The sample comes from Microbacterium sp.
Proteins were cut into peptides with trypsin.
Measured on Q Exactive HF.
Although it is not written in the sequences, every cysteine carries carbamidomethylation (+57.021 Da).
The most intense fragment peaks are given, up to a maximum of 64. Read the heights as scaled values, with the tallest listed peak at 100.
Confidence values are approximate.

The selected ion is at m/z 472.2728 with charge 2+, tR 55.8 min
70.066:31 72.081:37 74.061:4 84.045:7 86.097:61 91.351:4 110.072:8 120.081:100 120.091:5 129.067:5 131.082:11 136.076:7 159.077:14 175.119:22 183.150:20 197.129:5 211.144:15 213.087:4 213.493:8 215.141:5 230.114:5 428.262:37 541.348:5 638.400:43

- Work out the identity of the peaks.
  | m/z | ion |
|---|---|
| 175.119 | y1 +R |
| 428.262 | y4 +PVG |
| 541.348 | y5 +L |
| 638.400 | y6 +P |
| 159.077 | b2 +SA |
| 131.082 | a2 |
| 183.150 | int(PL-CO) |
| 197.129 | int(PV) |
| 211.144 | int(PL) |
| 70.066 | imm. P |
| 72.081 | imm. V |
| 86.097 | imm. L/I |
| 120.081 | imm. F |

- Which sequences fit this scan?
  SAFPLPVGR
ID confidence: almost certain

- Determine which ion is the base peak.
  m/z 120.081 represents imm. F, namely the immonium ion of phenylalanine.

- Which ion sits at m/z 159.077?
  m/z 159.077 is b2: the first 2 residues (SA), charge 1+.

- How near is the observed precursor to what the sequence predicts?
  The calculated m/z is 472.2716, so the error is +2.5 ppm.

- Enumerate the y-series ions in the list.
  y1, y4, y5 and y6.